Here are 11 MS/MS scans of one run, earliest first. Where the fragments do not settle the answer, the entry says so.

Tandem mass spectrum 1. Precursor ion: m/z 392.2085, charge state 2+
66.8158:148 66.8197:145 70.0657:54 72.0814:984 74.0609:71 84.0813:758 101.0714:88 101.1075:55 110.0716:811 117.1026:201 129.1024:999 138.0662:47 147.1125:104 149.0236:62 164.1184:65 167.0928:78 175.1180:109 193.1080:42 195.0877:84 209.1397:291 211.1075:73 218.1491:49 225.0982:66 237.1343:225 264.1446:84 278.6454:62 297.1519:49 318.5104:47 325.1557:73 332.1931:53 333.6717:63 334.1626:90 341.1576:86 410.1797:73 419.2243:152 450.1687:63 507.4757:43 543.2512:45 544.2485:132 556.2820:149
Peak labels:
y1	147.1125
y2	218.1491
y3	332.1931
y4	419.2243
y5	556.2820
y5++	278.6454
y1-H2O	129.1024
y6-H2O++	333.6717
y6-NH3++	334.1626
b2-NH3	211.1075
internal-HSNA	410.1797
imm(V)	72.0814
imm(K-NH3)	84.0813
imm(Q)	101.0714
imm(K)	101.1075
imm(H)	110.0716
Proposed sequence: VQHSNAK (probable, 90%)
Molecular formula: C32H54N12O11; Backbone bonds with an ion: 5 of 6; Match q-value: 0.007

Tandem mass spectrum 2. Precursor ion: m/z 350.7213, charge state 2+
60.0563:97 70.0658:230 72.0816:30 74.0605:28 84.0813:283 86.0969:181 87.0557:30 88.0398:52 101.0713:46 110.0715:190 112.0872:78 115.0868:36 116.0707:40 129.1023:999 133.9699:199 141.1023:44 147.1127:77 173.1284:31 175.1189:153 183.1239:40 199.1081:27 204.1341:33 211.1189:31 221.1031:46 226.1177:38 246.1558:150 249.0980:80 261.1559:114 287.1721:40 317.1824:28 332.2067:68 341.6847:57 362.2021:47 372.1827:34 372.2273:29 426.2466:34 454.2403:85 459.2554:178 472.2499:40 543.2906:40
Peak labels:
y1	147.1127
y4	362.2021
y5	459.2554
y1-H2O	129.1023
imm(P)	70.0658
imm(K-NH3)	84.0813
imm(L/I)	86.0969
Proposed sequence: KLPAGSK (uncertain, 50%) / SKLPAGK (outside chance, 5%)
The evidence is split between these peptides.

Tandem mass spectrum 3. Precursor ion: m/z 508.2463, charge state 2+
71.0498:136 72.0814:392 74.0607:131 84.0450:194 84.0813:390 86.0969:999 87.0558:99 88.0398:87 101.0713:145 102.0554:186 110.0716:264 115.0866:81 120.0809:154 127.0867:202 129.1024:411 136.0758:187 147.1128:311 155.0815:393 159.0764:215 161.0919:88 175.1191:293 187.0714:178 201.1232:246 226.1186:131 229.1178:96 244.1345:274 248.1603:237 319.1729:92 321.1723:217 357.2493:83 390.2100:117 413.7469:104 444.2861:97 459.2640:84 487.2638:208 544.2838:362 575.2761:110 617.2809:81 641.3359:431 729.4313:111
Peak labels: no ion series assigned
Proposed sequence: none found

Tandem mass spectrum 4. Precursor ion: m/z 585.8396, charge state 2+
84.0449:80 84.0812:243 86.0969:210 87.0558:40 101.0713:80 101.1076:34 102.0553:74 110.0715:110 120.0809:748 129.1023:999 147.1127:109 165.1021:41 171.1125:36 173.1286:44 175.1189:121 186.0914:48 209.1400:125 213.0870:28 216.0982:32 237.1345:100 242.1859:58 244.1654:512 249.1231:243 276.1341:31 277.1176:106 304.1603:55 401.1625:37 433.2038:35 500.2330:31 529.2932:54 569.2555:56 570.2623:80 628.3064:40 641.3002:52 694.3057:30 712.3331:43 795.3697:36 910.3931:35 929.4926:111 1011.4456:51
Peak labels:
y1	147.1127
y2	244.1654
y9	929.4926
y10++	529.2932
b2	242.1859
y1-H2O	129.1023
imm(K-NH3)	84.0812
imm(L/I)	86.0969
imm(K)	101.1076
Proposed sequence: IKGDLDVSVPK (outside chance, 30%) / LKGEVDVSVPK (outside chance, 25%)
The evidence is split between these peptides.

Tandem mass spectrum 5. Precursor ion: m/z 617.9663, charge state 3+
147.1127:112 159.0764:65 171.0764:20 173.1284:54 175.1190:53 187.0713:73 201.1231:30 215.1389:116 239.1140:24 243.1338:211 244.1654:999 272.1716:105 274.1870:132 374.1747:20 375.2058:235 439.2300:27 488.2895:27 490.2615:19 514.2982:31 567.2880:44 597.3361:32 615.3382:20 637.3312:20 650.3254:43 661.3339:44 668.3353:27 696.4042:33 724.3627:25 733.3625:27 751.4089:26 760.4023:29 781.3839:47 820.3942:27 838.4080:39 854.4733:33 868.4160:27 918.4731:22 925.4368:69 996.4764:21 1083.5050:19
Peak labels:
y1	147.1127
y2	244.1654
b2	215.1389
b4	439.2300
b6	567.2880
internal-TH	239.1140
Proposed sequence: LTHSGARPHPC(+57.02)PHC(+57.02)PK (uncertain, 60%)

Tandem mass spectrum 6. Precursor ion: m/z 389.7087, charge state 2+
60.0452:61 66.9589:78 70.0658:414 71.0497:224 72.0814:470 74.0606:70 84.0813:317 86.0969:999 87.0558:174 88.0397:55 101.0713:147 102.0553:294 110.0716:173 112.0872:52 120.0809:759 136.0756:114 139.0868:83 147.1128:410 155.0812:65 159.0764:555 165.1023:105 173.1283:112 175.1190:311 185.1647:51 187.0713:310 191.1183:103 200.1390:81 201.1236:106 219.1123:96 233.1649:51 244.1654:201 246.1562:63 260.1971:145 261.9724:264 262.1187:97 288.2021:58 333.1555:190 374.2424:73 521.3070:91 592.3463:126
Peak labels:
y1	147.1128
y2	260.1971
y3	374.2424
y4	521.3070
y5	592.3463
b2	187.0713
a2	159.0764
internal-AF-CO	191.1183
internal-AF	219.1123
internal-FN	262.1187
internal-AFN	333.1555
imm(K-NH3)	84.0813
imm(L/I)	86.0969
imm(N)	87.0558
imm(E)	102.0553
imm(F)	120.0809
Proposed sequence: GEAFNLK (probable, 85%)
Molecular formula: C35H55N9O11; Backbone bonds with an ion: 5 of 6; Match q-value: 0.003; From protein: Alpha-2-macroglobulin (A2M, A0A8C0PDB0)

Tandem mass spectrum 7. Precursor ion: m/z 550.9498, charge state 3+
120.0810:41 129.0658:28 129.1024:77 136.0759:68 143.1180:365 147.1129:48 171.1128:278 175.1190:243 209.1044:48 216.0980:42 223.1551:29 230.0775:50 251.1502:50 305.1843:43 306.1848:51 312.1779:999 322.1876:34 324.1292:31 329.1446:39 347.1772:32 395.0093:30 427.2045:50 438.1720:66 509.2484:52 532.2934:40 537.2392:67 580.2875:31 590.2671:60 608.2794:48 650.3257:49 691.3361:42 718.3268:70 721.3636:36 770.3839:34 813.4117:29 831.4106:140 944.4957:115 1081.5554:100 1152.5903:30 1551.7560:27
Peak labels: no ion series assigned
Proposed sequence: unassigned

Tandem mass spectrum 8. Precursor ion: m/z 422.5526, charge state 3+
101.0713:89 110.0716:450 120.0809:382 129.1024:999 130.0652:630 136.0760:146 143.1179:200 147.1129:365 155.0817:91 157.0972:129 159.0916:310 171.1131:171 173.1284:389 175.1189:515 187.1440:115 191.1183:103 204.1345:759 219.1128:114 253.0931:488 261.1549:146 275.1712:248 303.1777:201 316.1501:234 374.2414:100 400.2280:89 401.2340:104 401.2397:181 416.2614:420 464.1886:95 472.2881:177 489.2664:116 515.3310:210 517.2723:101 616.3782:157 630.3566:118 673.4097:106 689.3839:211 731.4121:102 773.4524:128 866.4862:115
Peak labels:
y1	175.1189
y2	303.1777
y3	416.2614
y4	515.3310
y5	616.3782
b2	253.0931
b5	464.1886
imm(Q)	101.0713
imm(H)	110.0716
imm(W)	159.0916
Proposed sequence: HDPGGWTVIQR (probable, 95%)
Molecular formula: C56H84N18O16; Backbone bonds with an ion: 7 of 10; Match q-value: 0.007; From protein: Angiopoietin like 2 (ANGPTL2, A0A8C0Z259)

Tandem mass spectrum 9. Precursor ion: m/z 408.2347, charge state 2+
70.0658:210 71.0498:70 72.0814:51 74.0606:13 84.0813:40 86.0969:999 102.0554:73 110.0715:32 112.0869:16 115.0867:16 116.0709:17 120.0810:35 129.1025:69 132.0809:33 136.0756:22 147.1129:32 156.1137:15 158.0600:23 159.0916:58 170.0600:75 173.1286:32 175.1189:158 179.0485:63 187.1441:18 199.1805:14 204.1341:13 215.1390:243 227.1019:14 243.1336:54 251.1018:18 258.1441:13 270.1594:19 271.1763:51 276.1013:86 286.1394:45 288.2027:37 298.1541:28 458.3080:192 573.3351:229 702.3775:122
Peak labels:
y1	175.1189
y2	288.2027
y4	458.3080
y5	573.3351
y6	702.3775
b2	243.1336
y2-NH3	271.1763
a2	215.1390
internal-DAV	286.1394
imm(V)	72.0814
imm(L/I)	86.0969
imm(E)	102.0554
imm(R-NH3)	112.0869
Proposed sequence: LEDAVLR (favoured, 80%)

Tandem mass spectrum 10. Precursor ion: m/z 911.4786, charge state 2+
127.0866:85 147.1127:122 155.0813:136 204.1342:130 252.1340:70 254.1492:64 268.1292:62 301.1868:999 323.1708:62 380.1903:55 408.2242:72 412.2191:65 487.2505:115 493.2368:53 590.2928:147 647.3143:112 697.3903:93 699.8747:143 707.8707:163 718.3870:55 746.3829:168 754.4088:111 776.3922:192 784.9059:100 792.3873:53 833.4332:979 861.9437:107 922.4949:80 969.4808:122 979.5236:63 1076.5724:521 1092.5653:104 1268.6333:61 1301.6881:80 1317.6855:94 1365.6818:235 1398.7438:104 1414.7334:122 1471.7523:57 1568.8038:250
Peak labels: no ion series assigned
Proposed sequence: unknown

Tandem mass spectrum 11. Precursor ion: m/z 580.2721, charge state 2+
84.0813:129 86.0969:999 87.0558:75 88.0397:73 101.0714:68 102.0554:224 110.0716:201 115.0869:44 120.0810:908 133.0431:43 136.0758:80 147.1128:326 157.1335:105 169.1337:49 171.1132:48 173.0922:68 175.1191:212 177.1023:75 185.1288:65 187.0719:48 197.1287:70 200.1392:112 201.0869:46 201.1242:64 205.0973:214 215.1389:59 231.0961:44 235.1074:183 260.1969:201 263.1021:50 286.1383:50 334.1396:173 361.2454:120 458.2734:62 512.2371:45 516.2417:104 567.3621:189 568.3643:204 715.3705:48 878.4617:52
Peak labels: no ion series assigned
Proposed sequence: no confident match

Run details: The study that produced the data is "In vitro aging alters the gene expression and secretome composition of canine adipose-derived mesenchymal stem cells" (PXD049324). Sampled organism(s): Canis lupus familiaris. The study asks how in vitro aging (serial passaging) of canine adipose-derived mesenchymal stem cells changes their gene expression and secretome. Conditioned serum-free medium was collected from cells of six donors at passages 3 and 6 and analysed by LC-MS/MS proteomics. Recorded for this sample: strain: adipose-derived mesenchymal stem cells; material: secretome (conditioned culture medium); health: healthy donor; medium: serum-free DMEM low glucose, 48 h; extract: TCA/deoxycholate protein precipitation, trypsin digest. The peptides come from proteins digested with trypsin. Measurements were performed with Q Exactive Plus as the instrument.